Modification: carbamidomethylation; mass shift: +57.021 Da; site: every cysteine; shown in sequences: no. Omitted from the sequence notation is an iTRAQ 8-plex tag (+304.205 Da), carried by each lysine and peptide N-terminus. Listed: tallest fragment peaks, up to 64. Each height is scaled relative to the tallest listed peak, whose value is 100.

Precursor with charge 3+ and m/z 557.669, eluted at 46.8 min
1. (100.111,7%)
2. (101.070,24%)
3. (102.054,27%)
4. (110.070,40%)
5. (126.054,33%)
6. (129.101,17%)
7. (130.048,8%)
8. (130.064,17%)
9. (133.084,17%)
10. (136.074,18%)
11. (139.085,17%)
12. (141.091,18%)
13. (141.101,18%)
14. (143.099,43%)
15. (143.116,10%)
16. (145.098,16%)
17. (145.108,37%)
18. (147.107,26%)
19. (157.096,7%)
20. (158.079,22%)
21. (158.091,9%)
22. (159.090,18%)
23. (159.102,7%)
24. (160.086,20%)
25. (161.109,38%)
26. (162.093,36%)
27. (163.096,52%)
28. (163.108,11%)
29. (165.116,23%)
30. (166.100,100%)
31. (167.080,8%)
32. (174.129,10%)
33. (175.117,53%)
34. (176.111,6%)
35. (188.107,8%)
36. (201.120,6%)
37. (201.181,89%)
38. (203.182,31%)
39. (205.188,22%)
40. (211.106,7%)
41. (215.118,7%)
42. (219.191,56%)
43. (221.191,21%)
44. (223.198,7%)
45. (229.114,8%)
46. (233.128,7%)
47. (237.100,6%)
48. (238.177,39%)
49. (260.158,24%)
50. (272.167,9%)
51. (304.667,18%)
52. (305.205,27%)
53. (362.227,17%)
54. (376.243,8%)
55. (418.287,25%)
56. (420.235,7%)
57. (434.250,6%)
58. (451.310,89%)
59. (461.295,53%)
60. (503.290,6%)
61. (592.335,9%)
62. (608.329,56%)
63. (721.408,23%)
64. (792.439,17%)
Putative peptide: GVM[Oxidation]LAVETVK (0.90)
Mods: oxidation on M3; Molecular formula: C60[13C]14H131N17[15N]2O21S; Monoisotopic mass: 1669.9898 Da; Matched intensity: 16%; Bond coverage: 4 of 9; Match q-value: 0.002; Source protein: Heat shock protein 60A (Hsp60A, O02649); Location: 139-148; Organism: Drosophila melanogaster; Observed mass: 1669.985 Da; Residues the ladder does not order: G1-V2, A5-V9
Peaks accounted for: 451.31: y1 | 461.30: b2 | 608.33: b3 | 721.41: b4 | 102.05: E immonium

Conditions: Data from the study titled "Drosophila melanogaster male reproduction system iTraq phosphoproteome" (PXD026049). Sample organism: Drosophila melanogaster. The digest was prepared with trypsin. The mass spectrometer used was Q Exactive HF, with HCD as the fragmentation method.